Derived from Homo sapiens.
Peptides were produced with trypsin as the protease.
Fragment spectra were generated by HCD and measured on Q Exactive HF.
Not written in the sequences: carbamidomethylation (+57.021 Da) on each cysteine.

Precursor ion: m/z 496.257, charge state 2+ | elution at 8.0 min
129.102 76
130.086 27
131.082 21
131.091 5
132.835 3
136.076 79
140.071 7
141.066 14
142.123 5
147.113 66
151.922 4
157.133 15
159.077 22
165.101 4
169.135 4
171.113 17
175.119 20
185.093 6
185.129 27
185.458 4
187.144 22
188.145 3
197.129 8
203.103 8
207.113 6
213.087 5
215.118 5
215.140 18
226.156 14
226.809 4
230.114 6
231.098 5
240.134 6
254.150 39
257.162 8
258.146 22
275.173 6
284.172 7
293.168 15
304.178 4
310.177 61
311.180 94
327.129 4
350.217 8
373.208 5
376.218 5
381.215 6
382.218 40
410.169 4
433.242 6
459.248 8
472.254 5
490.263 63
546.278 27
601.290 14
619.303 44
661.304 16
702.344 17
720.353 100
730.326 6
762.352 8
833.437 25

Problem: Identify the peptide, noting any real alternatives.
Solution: GTLTEGGTQK (confidence 99%)

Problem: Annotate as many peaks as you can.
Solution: 147.113 y1+ | 275.173 y2+ | 376.218 y3+ | 433.242 y4+ | 490.263 y5+ | 619.303 y6+ | 720.353 y7+ | 833.437 y8+ | 159.077 b2+ | 373.208 b4+ | 129.102 y1-H2O+ | 130.086 y1-NH3+ | 257.162 y2-H2O+ | 258.146 y2-NH3+ | 472.254 y5-H2O+ | 601.290 y6-H2O+ | 702.344 y7-H2O+ | 141.066 b2-H2O+ | 254.150 b3-H2O+ | 131.082 a2+ | 187.144 int(TL-CO) | 197.129 int(TL-H2O) | 203.103 int(TE-CO) | 213.087 int(TE-H2O) | 215.140 int(TL) | 230.114 int(TQ) | 231.098 int(TE) | 131.091 y1-NH3+ iso1 | 188.145 int(TL-CO) iso1

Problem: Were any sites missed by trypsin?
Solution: Zero missed sites.

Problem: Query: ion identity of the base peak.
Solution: The ion at m/z 720.353 is y7+, corresponding to the last 7 residues (TEGGTQK), charge 1+.

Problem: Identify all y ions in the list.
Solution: y1, y2, y3, y4, y5, y6, y7 and y8.

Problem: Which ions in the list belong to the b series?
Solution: b2 and b4.